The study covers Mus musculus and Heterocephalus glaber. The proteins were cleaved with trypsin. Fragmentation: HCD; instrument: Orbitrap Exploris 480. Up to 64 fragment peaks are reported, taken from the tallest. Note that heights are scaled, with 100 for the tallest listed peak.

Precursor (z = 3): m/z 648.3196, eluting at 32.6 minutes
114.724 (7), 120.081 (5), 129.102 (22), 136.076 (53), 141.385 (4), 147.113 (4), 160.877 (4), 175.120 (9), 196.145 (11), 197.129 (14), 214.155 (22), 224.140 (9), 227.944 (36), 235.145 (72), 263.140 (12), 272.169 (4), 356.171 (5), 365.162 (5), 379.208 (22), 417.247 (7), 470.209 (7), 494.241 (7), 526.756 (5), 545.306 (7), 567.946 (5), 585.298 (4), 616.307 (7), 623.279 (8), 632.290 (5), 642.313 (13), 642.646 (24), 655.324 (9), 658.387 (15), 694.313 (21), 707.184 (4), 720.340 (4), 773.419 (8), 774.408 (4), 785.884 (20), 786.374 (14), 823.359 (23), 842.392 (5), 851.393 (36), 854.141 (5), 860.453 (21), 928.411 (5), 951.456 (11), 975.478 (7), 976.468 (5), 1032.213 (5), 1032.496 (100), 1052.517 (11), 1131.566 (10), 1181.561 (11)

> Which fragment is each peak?
175.120	y1 +R
379.208	y3 +GF
494.241	y4 +D
623.279	y5 +E
694.313	y6 +A
823.359	y7 +E
951.456	y8 +K
1052.517	y9 +T
526.756	y9^2
1181.561	y10 +E
655.324	y11^2 +K
785.884	y14^2 +GGF
851.393	y15^2 +M
720.340	y12-17^2
842.392	y15-18^2
224.140	b2-18
356.171	b3-17
470.209	b5-17
975.478	b9-17
616.307	b11-18^2
214.155	a2
642.313	p-18^3
642.646	p-17^3
120.081	immonium F

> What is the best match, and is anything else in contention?
QIMGGFKETKEAEDGFR
Estimated confidence: secure

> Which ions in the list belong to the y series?
y1, y3, y4, y5, y6, y7, y8, y9, y10, y11, y14 and y15.

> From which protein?
Protein kinase C and casein kinase substrate in neurons protein 1 (Pacsin1, Q61644, Mus musculus), residues 121 to 137; it is shared, with other genes numbering 2.

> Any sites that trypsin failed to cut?
Count: 2. Location: after K7 and K10.

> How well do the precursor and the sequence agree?
The expected m/z is 648.3158, making the error +5.9 ppm.